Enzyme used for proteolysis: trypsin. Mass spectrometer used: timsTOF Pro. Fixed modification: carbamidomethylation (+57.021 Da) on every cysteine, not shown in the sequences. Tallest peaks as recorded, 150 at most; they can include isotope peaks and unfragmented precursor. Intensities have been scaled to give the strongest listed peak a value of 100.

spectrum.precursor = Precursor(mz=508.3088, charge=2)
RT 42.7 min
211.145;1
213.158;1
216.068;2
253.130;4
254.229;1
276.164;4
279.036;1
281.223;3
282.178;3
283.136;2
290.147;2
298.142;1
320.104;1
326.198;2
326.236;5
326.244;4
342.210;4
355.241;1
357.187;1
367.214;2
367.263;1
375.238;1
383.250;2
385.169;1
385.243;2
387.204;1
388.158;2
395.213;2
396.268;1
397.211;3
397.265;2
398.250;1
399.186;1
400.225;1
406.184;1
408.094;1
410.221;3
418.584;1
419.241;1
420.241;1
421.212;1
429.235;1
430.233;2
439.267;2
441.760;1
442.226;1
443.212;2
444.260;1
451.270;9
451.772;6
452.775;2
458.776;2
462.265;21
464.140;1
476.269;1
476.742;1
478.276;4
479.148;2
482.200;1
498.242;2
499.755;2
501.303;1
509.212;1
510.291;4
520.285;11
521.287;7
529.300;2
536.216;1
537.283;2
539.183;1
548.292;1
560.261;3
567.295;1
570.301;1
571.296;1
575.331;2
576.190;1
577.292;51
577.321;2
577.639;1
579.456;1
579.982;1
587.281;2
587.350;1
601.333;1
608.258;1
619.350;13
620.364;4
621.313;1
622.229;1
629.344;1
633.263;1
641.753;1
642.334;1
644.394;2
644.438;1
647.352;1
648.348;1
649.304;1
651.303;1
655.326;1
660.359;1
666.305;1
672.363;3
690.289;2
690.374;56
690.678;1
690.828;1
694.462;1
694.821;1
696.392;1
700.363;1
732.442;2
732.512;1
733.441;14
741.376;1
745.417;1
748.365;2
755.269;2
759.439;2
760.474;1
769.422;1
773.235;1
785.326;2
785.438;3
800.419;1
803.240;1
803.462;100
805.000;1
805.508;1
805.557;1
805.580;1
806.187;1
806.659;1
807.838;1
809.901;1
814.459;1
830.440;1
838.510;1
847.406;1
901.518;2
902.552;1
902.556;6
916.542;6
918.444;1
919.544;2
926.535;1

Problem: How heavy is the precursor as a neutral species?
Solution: Neutral mass: 1014.603 Da; formula: (m/z − 1.00728) × 2.

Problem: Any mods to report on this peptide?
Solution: No modification to report.

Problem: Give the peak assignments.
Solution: y2 (276.164), y3 (375.238), y4 (462.265), y5 (577.292), y6 (690.374), y7 (803.462), y8 (916.542), y8(2+) (458.776), b2 (213.158), b3 (326.244), y4-H2O (444.260), y5-NH3 (560.261), y6-H2O (672.363), y7-H2O (785.438), int LLDS (429.235)

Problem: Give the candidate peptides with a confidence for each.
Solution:
1) VILLDSVTR (0.99)

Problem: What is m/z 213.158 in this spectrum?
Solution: m/z 213.158 corresponds to b2, i.e. the first 2 residues (VI), charge 1+.